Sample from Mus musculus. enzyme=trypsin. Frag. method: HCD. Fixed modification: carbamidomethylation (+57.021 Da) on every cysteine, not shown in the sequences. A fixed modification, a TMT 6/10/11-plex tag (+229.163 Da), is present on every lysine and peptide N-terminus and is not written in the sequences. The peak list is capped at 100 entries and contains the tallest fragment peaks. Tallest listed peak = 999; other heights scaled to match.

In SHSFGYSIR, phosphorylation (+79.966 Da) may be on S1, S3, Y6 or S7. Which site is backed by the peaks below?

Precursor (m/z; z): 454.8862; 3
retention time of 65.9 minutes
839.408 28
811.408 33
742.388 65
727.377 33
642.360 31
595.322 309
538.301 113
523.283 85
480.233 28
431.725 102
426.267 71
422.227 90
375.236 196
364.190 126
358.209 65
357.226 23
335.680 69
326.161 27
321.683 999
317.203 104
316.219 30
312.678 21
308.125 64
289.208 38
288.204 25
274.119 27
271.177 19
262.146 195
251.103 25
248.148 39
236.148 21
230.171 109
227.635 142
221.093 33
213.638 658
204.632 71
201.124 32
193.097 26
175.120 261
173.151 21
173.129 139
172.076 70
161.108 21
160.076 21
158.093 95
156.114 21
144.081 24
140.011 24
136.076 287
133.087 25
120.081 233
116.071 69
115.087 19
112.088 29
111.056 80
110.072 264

When tested against b2^2 at 227.635 and b1 at 317.203, the placement at S3 holds and the placement at S1 does not. The assignment to S3 agrees with y4 at 538.301, y5 at 595.322 and y6 at 742.388, while the assignment to Y6 does not. With the modification on S3 there is a fit to y3 at 375.236, y4 at 538.301 and y5 at 595.322; with it on S7 there is not. The modification is located at S3, i.e. SHS[+79.9663]FGYSIR.

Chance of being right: 98%
Peak annotations:
imm H: 110.072
imm R-17: 112.088
imm F: 120.081
imm Y: 136.076
y1-17: 158.093
int. SI-28: 173.129
y1: 175.120
int. GY-28: 193.097
int. SI: 201.124
int. GY: 221.093
b2^2: 227.635
tag ion: 230.171
int. YS: 251.103
b3-98^2: 262.146
y2-17: 271.177
y2: 288.204
a1: 289.208
int. GYS: 308.125
b1: 317.203
b4-98^2: 335.680
y3-18: 357.226
y3-17: 358.209
b5-98^2: 364.190
y3: 375.236
parent-98^3: 422.227
a2: 426.267
b3-98: 523.283
y4: 538.301
y5: 595.322
b5-98: 727.377
y6: 742.388
y7-98: 811.408